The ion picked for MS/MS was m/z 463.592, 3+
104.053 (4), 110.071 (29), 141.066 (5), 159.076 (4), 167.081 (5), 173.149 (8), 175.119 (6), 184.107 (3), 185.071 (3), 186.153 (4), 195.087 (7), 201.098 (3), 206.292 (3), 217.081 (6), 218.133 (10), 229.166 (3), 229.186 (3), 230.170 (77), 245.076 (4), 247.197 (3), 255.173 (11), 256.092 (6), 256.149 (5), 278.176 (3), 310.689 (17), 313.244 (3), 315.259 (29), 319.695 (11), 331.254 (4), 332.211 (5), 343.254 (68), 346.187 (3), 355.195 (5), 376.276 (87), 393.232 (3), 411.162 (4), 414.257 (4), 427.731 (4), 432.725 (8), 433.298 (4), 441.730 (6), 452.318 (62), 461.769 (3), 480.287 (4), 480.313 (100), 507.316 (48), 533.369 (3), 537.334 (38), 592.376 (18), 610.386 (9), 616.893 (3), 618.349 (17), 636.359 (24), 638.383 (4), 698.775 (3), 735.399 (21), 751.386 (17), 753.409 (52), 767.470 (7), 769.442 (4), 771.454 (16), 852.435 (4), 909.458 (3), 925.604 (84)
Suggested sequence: (tmt)-IHGTDEMK(tmt)
Posterior probability: 0.99
Competing matches: none found
Mods: a TMT 6/10/11-plex tag on the N-terminus and a TMT 6/10/11-plex tag on K8
Chemical formula: C54[13C]8H103N13[15N]2O18S
Calculated monoisotopic mass: 1387.7535 Da
Matched intensity: 75%
Bonds covered: 7 of 7
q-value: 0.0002
Neutral mass: 1387.754 Da
Peak identities:
- y1, 376.276
- y2, 507.316
- y3, 636.359
- y4, 751.386
- y5, 852.435
- y6, 909.458
- b1, 343.254
- b2, 480.313
- b3, 537.334
- b4, 638.383
- b4²⁺, 319.695
- b5, 753.409
- b6²⁺, 441.730
- y3-H2O, 618.349
- b4-H2O²⁺, 310.689
- b5-H2O, 735.399
- b6-H2O²⁺, 432.725
- a1, 315.259
- a2, 452.318
- a4, 610.386
- int(GT-H2O), 141.066
- int(GT), 159.076
- int(HG), 195.087
- int(TD), 217.081
- int(DE), 245.076
- int(HGTD), 411.162
- immonium M, 104.053
- immonium H, 110.071
- intact tag, 230.170

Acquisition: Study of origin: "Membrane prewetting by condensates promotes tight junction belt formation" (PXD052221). The sample comes from Canis lupus familiaris. Sample conditions: strain: MDCK-II. The proteins had been digested by trypsin. The spectra were recorded on Orbitrap Fusion Lumos.